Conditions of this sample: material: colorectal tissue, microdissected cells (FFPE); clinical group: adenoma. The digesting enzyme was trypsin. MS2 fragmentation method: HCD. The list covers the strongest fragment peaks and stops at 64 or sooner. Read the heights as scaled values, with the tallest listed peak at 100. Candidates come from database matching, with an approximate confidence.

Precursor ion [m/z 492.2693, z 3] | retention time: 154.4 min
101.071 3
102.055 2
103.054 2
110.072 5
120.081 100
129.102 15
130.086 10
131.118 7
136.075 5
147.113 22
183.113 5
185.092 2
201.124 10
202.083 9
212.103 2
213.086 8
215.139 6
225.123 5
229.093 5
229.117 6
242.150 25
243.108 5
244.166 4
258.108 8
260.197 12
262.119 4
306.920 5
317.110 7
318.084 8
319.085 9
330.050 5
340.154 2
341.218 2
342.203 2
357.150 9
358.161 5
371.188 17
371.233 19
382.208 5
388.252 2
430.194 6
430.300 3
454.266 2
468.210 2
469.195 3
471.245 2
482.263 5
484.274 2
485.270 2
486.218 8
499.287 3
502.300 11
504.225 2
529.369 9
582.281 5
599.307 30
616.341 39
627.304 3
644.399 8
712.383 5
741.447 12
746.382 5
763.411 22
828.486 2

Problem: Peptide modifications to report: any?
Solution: No reportable modification.

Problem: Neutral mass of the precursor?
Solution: 1473.786 Da, which is the difference m/z − 1.00728 multiplied by 3.

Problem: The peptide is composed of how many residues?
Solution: 12 amino acid residues.

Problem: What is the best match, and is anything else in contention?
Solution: LQEIDIFNNQLK (confidence 99%)

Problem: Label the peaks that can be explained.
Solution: 147.11: y1 | 260.20: y2 | 388.25: y3 | 502.30: y4 | 616.34: y5 | 763.41: y6 | 382.21: y6²⁺ | 242.15: b2 | 371.19: b3 | 484.27: b4 | 599.31: b5 | 712.38: b6 | 129.10: y1-H2O | 130.09: y1-NH3 | 371.23: y3-NH3 | 485.27: y4-NH3 | 746.38: y6-NH3 | 225.12: b2-NH3 | 582.28: b5-NH3 | 201.12: int. ID-CO | 229.09: int. NN | 229.12: int. ID | 243.11: int. NQ | 258.11: int. QE | 262.12: int. FN | 342.20: int. IDI | 357.15: int. NNQ | 358.16: int. EID | 471.25: int. EIDI | 486.22: int. QEID | 101.07: imm. Q | 102.06: imm. E | 120.08: imm. F
Probable second peptide in the scan: NSDLLTSPDVGLLK (3+), giving 202.08: b2 | 317.11: b3 | 430.19: b4 | 430.30: y4 | 529.37: y5 | 644.40: y6 | 741.45: y7 | 828.49: y8